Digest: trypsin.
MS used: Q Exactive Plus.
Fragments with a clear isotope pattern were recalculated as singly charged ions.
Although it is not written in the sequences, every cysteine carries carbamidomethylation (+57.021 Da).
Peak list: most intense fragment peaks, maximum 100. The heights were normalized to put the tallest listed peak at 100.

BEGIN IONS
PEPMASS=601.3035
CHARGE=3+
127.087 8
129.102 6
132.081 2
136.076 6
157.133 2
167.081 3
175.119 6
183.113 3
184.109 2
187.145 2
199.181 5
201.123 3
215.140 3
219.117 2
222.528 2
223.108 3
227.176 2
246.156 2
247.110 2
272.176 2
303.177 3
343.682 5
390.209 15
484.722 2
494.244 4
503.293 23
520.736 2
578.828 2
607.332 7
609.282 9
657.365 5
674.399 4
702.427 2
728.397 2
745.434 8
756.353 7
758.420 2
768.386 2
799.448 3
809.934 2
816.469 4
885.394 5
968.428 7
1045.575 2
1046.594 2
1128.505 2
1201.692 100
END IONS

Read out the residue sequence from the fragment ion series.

Precursor m/z = 601.3035, charge = 3+, neutral mass = 1800.889 Da.

y series, read from the C-terminus, beginning at water plus a proton (19.018):
y1 175.119: +156.101 = R
y2 246.156: +71.037 = A
y3 303.177: +57.021 = G
y4 390.209: +87.032 = S
y5 503.293: +113.084 = L/I
y6 674.399: +171.106 = K(+43.01)
y7 745.434: +71.035 = A
y8 816.469: +71.035 = A
End of the y ladder to MH+: 985.43 = an unresolved gap

b ions read from the N-terminal end; the starting point is a proton (1.007):
b? 494.244: +493.237 = an unresolved gap
b? 609.282: +115.038 = D
b? 756.353: +147.071 = F
b? 885.394: +129.041 = E
b? 1128.505: +243.111 = a mass that would fit D + K, or G + W

Joining the ladders at b 885.394 and y 816.469: 101.04 = T

Sequence with mass gaps: (493.237 Da)DFETAAK[Carbamyl]LSGAR. Each L may be isoleucine.

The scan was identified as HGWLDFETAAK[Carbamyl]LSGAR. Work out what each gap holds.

Gap 493.237 -> HGWL (493.244)
Calculated mass 1800.891 Da; observed 1800.889 Da.

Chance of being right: 90%
Annotated peaks: 503.293: y5, 390.209: y4, 609.282: b5, 745.434: y7, 968.428: b8-18, 756.353: b6, 175.119: y1, 657.365: y6-17, 885.394: b7, 674.399: y6, 816.469: y8, 494.244: b4, 303.177: y3, 799.448: y8-17, 246.156: y2, 1128.505: b10, 728.397: y7-17, 484.722: b8-18^2+